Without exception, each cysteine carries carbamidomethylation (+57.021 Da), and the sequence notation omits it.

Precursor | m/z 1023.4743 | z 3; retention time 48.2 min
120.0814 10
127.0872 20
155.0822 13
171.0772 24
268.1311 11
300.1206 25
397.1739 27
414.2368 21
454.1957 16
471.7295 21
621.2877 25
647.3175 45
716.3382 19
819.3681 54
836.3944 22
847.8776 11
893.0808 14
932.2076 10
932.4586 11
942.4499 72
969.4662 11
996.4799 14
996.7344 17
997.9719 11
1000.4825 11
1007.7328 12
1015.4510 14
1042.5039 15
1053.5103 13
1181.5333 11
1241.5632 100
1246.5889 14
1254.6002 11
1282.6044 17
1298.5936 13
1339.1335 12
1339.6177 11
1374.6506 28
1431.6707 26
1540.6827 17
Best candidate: GPP(ox)GPPGAP(ox)GPQGFQGPP(ox)GEP(ox)GEP(ox)GASGPMGPR (prob. 30%); GPPGPP(ox)GAP(ox)GPQGFQGPP(ox)GEP(ox)GEP(ox)GASGPMGPR (prob. 5%)
Assignments under the best match: y13 = 1241.5632 | y10 = 942.4499 | y17^2+ = 819.3681 | b8 = 647.3175 | b15 = 1374.6506 | PP(ox)GE internal = 397.1739 | b16 = 1431.6707 | P(ox)GE internal = 300.1206 | y13^2+ = 621.2877 | P(ox)G internal = 171.0772 | y10^2+ = 471.7295 | a2 = 127.0872 | y16 = 1540.6827 | b12 = 1042.5039 | b14 = 1246.5889 | b2 = 155.0822 | y18^2+ = 847.8776 | b3 = 268.1311 | Imm-F = 120.0814

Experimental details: Species listed for the study: Anolis carolinensis and Pogona vitticeps. Conditions of this sample: material: back skin. Proteins were subjected to digestion with trypsin. The instrument in this experiment was Orbitrap Exploris 480; ions were fragmented by HCD.